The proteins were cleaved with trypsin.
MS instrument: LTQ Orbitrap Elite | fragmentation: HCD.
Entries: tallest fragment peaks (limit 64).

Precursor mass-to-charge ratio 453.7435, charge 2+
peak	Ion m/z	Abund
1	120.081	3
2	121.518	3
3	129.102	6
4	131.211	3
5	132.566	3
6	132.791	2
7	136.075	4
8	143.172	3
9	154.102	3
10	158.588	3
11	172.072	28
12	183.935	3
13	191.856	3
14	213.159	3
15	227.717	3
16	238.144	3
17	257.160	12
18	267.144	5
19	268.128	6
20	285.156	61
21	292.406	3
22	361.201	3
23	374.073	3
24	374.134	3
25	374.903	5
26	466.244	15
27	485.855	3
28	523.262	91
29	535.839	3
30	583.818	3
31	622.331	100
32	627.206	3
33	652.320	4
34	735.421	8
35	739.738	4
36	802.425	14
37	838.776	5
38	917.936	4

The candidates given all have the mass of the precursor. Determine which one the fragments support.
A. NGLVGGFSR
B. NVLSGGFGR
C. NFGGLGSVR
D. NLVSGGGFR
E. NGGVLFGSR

Option A, NGLVGGFSR. Match counts for b and y ions: 6 for A, 0 for B, 0 for C, 0 for D and 3 for E.

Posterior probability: 0.99
Labelled peaks: 466.244 (y4), 523.262 (y5), 622.331 (y6), 735.421 (y7), 172.072 (b2), 285.156 (b3), 267.144 (b3-H2O), 268.128 (b3-NH3), 257.160 (a3), 213.159 (int. LV), 120.081 (imm. F)